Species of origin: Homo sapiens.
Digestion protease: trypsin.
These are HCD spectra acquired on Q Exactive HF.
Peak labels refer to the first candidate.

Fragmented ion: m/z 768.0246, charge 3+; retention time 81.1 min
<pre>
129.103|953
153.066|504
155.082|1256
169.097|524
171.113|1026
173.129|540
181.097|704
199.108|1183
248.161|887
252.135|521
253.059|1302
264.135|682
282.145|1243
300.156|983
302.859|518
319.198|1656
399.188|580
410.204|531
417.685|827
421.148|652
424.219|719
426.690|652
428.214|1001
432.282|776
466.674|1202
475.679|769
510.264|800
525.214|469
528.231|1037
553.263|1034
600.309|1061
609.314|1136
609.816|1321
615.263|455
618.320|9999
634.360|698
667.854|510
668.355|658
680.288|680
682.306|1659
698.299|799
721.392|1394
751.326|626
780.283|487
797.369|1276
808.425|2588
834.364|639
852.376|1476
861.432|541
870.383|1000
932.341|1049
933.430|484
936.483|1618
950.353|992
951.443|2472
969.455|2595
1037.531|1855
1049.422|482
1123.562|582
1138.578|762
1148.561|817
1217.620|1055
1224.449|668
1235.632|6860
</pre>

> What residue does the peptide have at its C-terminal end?
Residue: lysine (K).

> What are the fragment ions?
248.161  y2
319.198  y3
432.282  y4
634.360  y6
721.392  y7
808.425  y8
936.483  y9
1037.531  y10
1138.578  y11
1235.632  y12
618.320  y12^2
667.854  y13^2
253.059  b2
421.148  b4
780.283  b7
129.103  y1-H2O
510.264  y10-H2O^2
1217.620  y12-H2O
609.314  y12-H2O^2
155.082  b2-H3PO4
252.135  b3-H3PO4
424.219  b5-H3PO4
553.263  b6-H3PO4
682.306  b7-H3PO4
870.383  b9-H3PO4
950.353  b9-H2O
969.455  b10-H3PO4
1049.422  b10-H2O
169.097  int. PA
171.113  int. PT-CO
181.097  int. PT-H2O
199.108  int. PT
282.145  int. PTT-H2O
300.156  int. PTT
399.188  int. PATE
428.214  int. PTTQ
528.231  int. PATEE
615.263  int. PATEES
609.816  y12-H2O^2+i
668.355  y13^2+i

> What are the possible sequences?
#1 AT[Phospho]PATEESTVPTTQSSAMLATK [98%]

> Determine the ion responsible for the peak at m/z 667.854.
That's y13^2 at m/z 667.854, in other words the last 13 residues (VPTTQSSAMLATK), charge 2+.

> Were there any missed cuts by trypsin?
Zero missed sites.

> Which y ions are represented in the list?
y2, y3, y4, y6, y7, y8, y9, y10, y11, y12 and y13.